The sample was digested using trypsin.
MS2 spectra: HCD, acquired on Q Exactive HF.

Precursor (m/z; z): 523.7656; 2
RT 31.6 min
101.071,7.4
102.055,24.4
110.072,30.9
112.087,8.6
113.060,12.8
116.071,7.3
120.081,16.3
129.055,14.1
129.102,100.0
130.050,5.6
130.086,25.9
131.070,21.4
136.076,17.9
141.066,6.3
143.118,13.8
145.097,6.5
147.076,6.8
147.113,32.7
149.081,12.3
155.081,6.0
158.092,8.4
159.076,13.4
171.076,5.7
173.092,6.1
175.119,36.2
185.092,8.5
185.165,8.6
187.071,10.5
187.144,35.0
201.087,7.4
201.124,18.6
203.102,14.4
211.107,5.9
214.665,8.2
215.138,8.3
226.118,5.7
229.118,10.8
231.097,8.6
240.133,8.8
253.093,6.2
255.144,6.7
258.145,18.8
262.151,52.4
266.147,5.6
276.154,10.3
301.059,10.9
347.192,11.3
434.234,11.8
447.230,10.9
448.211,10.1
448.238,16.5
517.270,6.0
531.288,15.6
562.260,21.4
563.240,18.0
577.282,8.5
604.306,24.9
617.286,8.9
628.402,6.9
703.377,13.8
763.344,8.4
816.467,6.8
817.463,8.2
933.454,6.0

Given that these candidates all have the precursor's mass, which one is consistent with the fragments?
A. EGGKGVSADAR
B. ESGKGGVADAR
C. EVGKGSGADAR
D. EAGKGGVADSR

EAGKGGVADSR, labeled D.

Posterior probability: 0.85
Marked peaks: a1 at 102.055 | immonium R-NH3 at 112.087 | y1-NH3 at 158.092 | a2 at 173.092 | y1 at 175.119 | b2 at 201.087 | y2 at 262.151 | y4 at 448.211 | y6 at 604.306